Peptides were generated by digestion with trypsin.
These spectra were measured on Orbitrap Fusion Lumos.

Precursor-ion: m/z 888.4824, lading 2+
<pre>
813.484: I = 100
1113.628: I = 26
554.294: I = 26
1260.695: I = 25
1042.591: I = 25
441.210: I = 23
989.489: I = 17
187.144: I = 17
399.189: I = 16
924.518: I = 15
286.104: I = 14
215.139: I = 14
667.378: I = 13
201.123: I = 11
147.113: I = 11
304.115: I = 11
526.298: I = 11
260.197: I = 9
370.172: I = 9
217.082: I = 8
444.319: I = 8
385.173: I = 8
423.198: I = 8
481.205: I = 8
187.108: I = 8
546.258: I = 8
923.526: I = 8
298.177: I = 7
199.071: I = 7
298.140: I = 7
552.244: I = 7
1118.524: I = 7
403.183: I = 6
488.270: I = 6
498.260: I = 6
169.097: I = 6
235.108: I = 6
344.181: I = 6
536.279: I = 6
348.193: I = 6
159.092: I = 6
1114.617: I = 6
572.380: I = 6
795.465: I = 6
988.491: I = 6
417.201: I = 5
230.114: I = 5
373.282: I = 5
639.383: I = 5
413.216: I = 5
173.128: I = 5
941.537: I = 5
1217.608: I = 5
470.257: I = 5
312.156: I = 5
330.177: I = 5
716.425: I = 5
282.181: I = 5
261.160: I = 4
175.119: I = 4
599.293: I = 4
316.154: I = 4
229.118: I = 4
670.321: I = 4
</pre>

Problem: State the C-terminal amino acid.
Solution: K, that is, lysine.

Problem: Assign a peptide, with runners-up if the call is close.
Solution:
1. VSESLFATQPGSGAAILK (confidence 0.99)

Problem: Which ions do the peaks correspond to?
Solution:
147.113,y1
169.097,b2-H2O
173.128,int. SL-CO
187.108,b2
199.071,int. SE-H2O
201.123,int. SL
217.082,int. SE
230.114,int. TQ
260.197,y2
261.160,int. LF
286.104,int. SES-H2O
298.140,b3-H2O
304.115,int. SES
316.154,b3
348.193,int. SLF
370.172,int. QPGS
373.282,y3
385.173,b4-H2O
403.183,b4
417.201,int. SESL
441.210,int. PGSGAA
444.319,y4
498.260,b5-H2O
572.380,y6
716.425,y8
813.484,y9
923.526,y10-H2O
924.518,y10-NH3
941.537,y10
1042.591,y11
1113.628,y12
1260.695,y13